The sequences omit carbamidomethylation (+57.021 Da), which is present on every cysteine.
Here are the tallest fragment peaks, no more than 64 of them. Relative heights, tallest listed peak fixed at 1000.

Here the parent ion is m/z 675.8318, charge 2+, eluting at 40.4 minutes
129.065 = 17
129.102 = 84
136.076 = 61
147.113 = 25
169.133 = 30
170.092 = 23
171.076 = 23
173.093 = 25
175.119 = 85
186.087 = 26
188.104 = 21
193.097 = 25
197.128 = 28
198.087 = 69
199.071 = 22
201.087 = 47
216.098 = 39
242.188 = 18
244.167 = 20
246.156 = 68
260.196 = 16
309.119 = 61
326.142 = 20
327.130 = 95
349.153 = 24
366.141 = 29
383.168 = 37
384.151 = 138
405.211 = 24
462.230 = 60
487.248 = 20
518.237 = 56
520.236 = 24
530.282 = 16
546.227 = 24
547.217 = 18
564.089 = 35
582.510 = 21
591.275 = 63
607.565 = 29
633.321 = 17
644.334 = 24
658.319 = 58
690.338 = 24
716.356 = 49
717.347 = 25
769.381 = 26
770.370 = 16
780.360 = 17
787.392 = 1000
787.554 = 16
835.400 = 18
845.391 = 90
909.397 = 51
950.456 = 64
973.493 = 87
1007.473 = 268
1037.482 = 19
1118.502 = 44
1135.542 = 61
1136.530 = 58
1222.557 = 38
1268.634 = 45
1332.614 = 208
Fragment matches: 175.119 y1, 405.211 y3, 520.236 y4, 633.321 y5, 780.360 y6, 909.397 y7, 201.087 b2, 716.356 y6-CH4SO, 973.493 y8-CH4SO, 173.093 a2
Sequence: EAIKEM(+15.99)LDTER
P(correct): 90%
Alternative assignments: nothing close
Modifications: oxidation on M6
Calculated mass: 1349.6497 Da
Precursor mass error: -0.5 ppm
Backbone bonds with an ion: 7 of 10
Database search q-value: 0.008
Observed mass: 1349.649 Da

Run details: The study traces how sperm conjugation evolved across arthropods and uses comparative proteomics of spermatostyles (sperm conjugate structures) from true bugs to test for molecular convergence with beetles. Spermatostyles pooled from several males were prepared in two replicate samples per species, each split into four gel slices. Recorded for this sample: organism: Cuerna striata; material: spermatostyles (pooled from several males); extract: SDS-PAGE gel slice, in-gel tryptic digest; fraction: gel slice 2. Protease: trypsin. Spectra from Orbitrap Fusion Lumos.